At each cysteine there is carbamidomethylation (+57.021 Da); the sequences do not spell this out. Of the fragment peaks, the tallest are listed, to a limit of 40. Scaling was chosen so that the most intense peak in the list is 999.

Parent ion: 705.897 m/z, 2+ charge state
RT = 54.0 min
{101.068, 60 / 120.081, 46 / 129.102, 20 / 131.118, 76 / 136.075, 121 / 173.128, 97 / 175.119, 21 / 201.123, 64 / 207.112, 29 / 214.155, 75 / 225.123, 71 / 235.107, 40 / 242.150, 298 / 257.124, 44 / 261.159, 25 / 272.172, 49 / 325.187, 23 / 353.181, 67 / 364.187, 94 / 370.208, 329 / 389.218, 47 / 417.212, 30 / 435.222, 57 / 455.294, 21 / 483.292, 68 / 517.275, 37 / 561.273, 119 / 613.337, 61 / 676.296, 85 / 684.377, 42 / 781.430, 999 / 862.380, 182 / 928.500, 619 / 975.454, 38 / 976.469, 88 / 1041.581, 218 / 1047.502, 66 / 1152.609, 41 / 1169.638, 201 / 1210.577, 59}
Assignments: 175.119 = y1 +R, 272.172 = y2 +P, 613.337 = y6, 684.377 = y7 +A, 781.430 = y8 +P, 928.500 = y9 +F, 1041.581 = y10 +I, 1169.638 = y11 +Q, 242.150 = b2 +LQ, 370.208 = b3 +Q, 483.292 = b4 +I, 1152.609 = y11-17, 225.123 = b2-17, 353.181 = b3-17, 214.155 = a2, 455.294 = a4, 257.124 = QQ internal, 261.159 = IF internal, 325.187 = INP internal, 389.218 = QIF internal, 517.275 = QQIF internal, 120.081 = imm F
Best match: LQQIFPAGGINPR
Confidence in the match: very high
Mods: none
Monoisotopic mass: 1409.7779 Da
Intensity explained: 72%
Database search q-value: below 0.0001
Protein: Uncharacterized protein (SMACR_00848, A0A8S9A496)
Order taken from the database: L1-Q2, G8-N11
Another precursor seems to contribute: SIYAIWDQGNSR (2+, m/z 705.34): 201.123 = b2, 364.187 = b3, 435.222 = b4, 561.273 = y5, 676.296 = y6, 862.380 = y7

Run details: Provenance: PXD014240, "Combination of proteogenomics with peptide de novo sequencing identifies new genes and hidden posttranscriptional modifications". The sample under study is from Sordaria macrospora. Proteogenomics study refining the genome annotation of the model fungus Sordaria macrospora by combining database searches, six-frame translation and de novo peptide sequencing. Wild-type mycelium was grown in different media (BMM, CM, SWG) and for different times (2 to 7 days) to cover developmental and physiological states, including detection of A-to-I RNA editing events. The sample: strain: R19027 (wild type); genotype: wild type; genome: PRJNA391581; material: mycelium; time: 7 days; medium: BMM liquid medium; method: trypsin digestion, pH 8. The protease here was trypsin.